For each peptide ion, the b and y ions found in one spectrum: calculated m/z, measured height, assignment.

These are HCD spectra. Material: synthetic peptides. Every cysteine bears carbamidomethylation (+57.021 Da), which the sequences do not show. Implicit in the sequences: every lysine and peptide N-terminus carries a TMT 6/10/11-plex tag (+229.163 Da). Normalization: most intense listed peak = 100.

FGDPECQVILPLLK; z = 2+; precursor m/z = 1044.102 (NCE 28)
376.276 15 y1
377.239 5 b1
434.260 2 b2
489.360 6 y2
549.287 100 b3
699.497 44 y4
775.382 5 b5
812.581 13 y5
925.665 8 y6
935.413 2 b6
1024.733 3 y7
1063.472 4 b7
1162.540 7 b8
1275.624 9 b9
1312.822 3 y9
1388.708 17 b10
1538.918 24 y11
1598.845 2 b12
1711.929 1 b13

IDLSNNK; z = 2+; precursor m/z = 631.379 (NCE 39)
343.254 26 b1
376.276 30 y1
458.281 100 b2
490.319 44 y2
571.365 12 b3
604.362 10 y3
658.397 13 b4
691.394 15 y4
772.440 8 b5
804.478 23 y5
886.483 4 b6
919.505 16 y6

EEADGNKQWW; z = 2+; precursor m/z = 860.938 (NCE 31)
205.097 1 y1
359.213 24 b1
391.176 3 y2
488.255 25 b2
559.292 11 b3
601.825 26 b7 2+
665.854 100 b8 2+
674.319 87 b4
731.341 4 b5
758.893 78 b9 2+
845.384 13 b6
876.493 11 y4
990.536 5 y5
1047.557 76 y6
1162.584 11 y7
1202.642 4 b7
1233.621 19 y8
1330.700 6 b8
1362.664 20 y9

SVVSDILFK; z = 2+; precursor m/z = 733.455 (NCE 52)
317.202 100 b1
376.276 15 y1
416.271 39 b2
515.339 13 b3
523.344 8 y2
602.371 6 b4
636.428 2 y3
717.398 37 b5
749.512 1 y4
830.482 1 b6